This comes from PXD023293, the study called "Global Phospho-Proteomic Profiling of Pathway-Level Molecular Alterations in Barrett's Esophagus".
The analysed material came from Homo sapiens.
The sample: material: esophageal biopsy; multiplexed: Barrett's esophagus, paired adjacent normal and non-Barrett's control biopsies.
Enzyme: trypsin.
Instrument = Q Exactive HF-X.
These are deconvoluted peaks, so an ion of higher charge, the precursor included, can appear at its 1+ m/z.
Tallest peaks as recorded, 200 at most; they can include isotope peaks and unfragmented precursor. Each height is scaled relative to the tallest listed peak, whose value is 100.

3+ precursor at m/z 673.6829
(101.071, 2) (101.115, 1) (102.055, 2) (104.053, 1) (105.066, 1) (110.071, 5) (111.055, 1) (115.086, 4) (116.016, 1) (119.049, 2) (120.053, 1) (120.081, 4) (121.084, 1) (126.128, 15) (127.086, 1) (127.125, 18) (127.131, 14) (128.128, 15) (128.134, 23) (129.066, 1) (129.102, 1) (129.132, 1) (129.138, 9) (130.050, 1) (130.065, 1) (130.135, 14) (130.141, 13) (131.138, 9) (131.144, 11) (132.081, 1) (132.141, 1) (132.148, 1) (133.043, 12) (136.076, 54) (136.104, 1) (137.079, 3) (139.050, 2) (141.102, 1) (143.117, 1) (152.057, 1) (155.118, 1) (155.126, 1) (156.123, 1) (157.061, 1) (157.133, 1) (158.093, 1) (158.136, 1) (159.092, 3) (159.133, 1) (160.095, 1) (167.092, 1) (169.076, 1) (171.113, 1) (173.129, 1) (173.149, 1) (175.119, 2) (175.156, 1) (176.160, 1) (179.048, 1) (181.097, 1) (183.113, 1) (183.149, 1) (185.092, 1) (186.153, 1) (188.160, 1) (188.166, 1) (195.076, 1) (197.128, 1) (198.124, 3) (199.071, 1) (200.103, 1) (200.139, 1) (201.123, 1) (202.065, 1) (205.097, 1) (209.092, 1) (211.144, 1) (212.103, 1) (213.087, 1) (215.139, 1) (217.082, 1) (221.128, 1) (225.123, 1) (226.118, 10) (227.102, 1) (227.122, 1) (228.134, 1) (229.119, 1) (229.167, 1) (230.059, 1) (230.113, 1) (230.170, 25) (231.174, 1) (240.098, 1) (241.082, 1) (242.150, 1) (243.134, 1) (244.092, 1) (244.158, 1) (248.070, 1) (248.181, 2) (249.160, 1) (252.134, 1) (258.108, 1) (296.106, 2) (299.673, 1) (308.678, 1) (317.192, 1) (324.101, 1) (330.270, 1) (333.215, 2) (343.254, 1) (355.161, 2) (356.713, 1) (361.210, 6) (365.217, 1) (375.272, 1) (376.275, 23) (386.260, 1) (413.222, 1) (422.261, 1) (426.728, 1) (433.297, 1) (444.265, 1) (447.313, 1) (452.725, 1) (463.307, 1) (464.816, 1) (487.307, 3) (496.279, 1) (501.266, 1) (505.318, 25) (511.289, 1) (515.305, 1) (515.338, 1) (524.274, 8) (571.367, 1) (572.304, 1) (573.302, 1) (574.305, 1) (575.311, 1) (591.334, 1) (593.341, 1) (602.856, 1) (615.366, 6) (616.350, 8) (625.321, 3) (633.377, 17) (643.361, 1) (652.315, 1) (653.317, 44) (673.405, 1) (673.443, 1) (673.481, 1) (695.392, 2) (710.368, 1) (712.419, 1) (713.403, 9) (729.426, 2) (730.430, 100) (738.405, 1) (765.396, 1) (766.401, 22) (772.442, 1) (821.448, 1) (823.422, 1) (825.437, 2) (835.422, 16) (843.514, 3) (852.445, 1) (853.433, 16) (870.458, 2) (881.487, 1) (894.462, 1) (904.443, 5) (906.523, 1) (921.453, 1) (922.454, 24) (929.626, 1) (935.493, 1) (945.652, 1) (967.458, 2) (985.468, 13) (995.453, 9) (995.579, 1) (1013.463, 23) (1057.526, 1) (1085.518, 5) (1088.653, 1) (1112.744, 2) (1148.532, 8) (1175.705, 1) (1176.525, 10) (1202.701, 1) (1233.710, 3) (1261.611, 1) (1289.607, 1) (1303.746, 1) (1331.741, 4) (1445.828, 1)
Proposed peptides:
1. [+229.1629]-MYELSC[+57.0215]YLPQEK[+229.1629] (prob. 0.99)
PTMs: a TMT 6/10/11-plex tag on the N-terminus, carbamidomethylation on C6 and a TMT 6/10/11-plex tag on K12
Molecular formula: C85[13C]8H145N17[15N]2O26S2
Theoretical neutral mass: 2018.0259 Da
Precursor mass error: +0.5 ppm
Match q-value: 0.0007
Species: Homo sapiens
Measured neutral mass: 2018.027 Da
Residues the ladder does not order: none
Peak labels: immonium Q 101.071, immonium E 102.055, immonium M 104.053, tag reporter 126.128, tag reporter 127.125, tag reporter 127.131, tag reporter 128.128, tag reporter 128.134, tag reporter 129.132, tag reporter 129.138, tag reporter 130.135, tag reporter 130.141, tag reporter 131.138, tag reporter 131.144, tag reporter M+1 132.141, tag reporter M+1 132.148, immonium C(cam) 133.043, immonium Y 136.076, immonium Y M+1 137.079, LS-CO internal 173.129, LS-H2O internal 183.113, LP-CO internal 183.149, PQ-CO internal 198.124, LS internal 201.123, LP internal 211.144, EL-CO internal 215.139, EL-H2O internal 225.123, PQ internal 226.118, PQ internal M+1 227.122, SC[+57.0215]-H2O internal 230.059, QE-CO internal 230.113, whole tag 230.170, whole tag M+1 231.174, QE-H2O internal 240.098, EL internal 243.134, y2-H2O(2+) 244.158, SC[+57.0215] internal 248.070, QE internal 258.108, C[+57.0215]Y-CO internal 296.106, y3-NH3(2+) 308.678, y3(2+) 317.192, C[+57.0215]Y internal 324.101, a1 333.215, PQE internal 355.161, y4-H2O(2+) 356.713, b1 361.210, y1 376.275, y5(2+) 422.261, y2-H2O 487.307, a2 496.279, y2 505.318, b2 524.274, y3-H2O 615.366, y3-NH3 616.350, a3 625.321, y3 633.377, b3 653.317, y4-H2O 712.419, y4-NH3 713.403, y4 730.430, a4 738.405, b4 766.401, a5 825.437, b5-H2O 835.422, y5 843.514, b5 853.433, a6 985.468, b6-H2O 995.453, b6 1013.463, a7 1148.532, b7 1176.525, a8 1261.611, b8 1289.607